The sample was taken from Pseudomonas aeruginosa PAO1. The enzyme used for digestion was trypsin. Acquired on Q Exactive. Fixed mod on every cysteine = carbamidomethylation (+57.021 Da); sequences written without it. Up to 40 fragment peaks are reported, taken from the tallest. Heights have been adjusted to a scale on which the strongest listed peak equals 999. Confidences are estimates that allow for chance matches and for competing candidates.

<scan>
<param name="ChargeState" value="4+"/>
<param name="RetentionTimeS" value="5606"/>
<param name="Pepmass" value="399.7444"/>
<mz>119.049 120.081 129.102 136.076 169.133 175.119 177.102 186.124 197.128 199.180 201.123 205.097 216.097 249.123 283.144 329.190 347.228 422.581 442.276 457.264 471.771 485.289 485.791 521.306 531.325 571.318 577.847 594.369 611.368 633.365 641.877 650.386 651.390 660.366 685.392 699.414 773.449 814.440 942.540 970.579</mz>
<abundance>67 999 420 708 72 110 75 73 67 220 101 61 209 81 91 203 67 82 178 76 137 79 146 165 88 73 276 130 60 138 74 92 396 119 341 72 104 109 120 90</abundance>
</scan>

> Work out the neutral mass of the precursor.
Multiplying (m/z − 1.00728) by 4 gives a neutral mass of 1594.948 Da.

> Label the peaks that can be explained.
- y1, 175.119
- y3, 329.190
- y4, 442.276
- y5, 571.318
- y6, 699.414
- y7, 814.440
- y8, 942.540
- y8++, 471.771
- y9++, 521.306
- y11++, 641.877
- y12++, 685.392
- y12+++, 457.264
- b10++, 577.847
- y11-NH3++, 633.365
- a2, 199.180

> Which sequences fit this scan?
IISQLVKDKELGPR 99%

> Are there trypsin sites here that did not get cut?
It contains 2, located after K7 and K9.

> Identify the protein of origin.
Pyruvate dehydrogenase E1 component (aceE, Q59637), residues 495 to 508.

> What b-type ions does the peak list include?
b10.

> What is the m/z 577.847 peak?
m/z 577.847 is assigned as b10++, that is, the first 10 residues (IISQLVKDKE), charge 2+.